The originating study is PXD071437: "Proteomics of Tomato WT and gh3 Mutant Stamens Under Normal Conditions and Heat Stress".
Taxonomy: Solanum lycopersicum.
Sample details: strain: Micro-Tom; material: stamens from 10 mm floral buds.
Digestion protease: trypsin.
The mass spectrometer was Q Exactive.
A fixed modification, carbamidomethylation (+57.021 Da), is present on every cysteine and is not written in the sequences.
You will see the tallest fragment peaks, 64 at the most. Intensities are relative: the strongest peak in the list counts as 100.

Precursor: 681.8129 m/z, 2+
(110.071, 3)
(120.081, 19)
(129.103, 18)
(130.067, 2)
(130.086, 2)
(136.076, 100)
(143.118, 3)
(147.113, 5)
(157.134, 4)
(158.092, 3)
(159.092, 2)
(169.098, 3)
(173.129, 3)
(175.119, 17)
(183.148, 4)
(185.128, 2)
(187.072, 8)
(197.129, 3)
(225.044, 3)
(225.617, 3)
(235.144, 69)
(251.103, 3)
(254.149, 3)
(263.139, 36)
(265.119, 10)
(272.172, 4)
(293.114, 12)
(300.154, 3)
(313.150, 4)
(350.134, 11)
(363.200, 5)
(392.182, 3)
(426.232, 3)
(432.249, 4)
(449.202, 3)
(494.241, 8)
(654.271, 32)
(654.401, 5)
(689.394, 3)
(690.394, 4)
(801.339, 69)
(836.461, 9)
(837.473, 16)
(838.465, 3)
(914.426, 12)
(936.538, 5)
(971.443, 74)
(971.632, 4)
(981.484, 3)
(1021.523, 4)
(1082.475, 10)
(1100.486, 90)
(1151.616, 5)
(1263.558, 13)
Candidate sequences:
- VYEGLFCMSTR - very high, 99%
Mods: only the fixed ones | Molecular formula: C59H91N15O18S2 | Error: +0.3 ppm | Explained intensity: 81% | Bonds covered: 9 of 10 | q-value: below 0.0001 | Protein: 26S proteasome regulatory subunit RPN7 (LOC101267619, A0A3Q7I1J2) | Location: 179-189 | Organism: Solanum lycopersicum | Neutral mass: 1361.611 Da | Residues whose order the peaks leave open: S9-T10
Peak identities:
136.076  imm(Y)
1100.486  y9
971.443  y8
235.144  a2
801.339  y6
263.139  b2
654.271  y5
120.081  imm(F)
175.119  y1
1263.558  y10
293.114  int YE
914.426  y7
350.134  int YEG
1082.475  y9-H2O
265.119  int YE-CO
494.241  y4
187.072  int EG
363.200  y3
392.182  b3
449.202  b4
300.154  int EGL
158.092  y1-NH3